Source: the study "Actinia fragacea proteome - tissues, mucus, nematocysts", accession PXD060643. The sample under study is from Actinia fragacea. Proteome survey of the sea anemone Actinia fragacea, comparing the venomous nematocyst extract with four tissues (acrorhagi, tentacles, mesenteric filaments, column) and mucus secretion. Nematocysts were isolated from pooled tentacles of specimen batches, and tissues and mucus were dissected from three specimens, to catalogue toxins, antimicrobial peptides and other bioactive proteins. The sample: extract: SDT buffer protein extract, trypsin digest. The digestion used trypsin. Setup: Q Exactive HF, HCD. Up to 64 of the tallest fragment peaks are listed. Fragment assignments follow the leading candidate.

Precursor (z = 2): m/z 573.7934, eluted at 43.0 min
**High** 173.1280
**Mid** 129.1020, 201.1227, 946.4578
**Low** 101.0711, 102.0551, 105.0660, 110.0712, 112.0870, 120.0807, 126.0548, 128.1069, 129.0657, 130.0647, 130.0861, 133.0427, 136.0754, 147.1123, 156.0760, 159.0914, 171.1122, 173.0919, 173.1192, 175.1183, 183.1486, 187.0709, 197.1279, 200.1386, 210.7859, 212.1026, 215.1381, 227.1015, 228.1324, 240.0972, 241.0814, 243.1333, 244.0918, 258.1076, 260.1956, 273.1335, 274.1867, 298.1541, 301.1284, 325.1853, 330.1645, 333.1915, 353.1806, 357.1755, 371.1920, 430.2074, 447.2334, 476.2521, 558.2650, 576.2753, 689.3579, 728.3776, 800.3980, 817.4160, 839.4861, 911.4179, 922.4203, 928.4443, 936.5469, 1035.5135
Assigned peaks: 173.1280: a2, 201.1227: b2, 129.1020: y1-H2O, 946.4578: y7, 689.3579: y5, 447.2334: y3, 333.1915: y2, 147.1123: y1, 576.2753: y4, 240.0972: int EQ-H2O, 800.3980: y6-NH3, 817.4160: y6, 130.0861: y1-NH3, 258.1076: int EQ, 928.4443: y7-H2O, 102.0551: Imm-E, 353.1806: int IEQ-H2O, 243.1333: int IE, 430.2074: y3-NH3, 357.1755: int LEN, 159.0914: Imm-W, 215.1381: int IE-CO, 558.2650: y4-H2O, 371.1920: int IEQ, 101.0711: Imm-Q, 244.0918: int EN, 330.1645: b3, 273.1335: int NW-CO, 301.1284: int NW
Potential peptides:
1. SIEQLENWK (0.99)
Modified residues: none
Formula: C51H79N13O17
Matched intensity: 72%
Backbone bonds with an ion: 7 of 8
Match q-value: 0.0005
From protein: Uncharacterized protein LOC116296701 (LOC116296701, A0A6P8I7F8)
Location: 74-82
Neutral mass: 1145.572 Da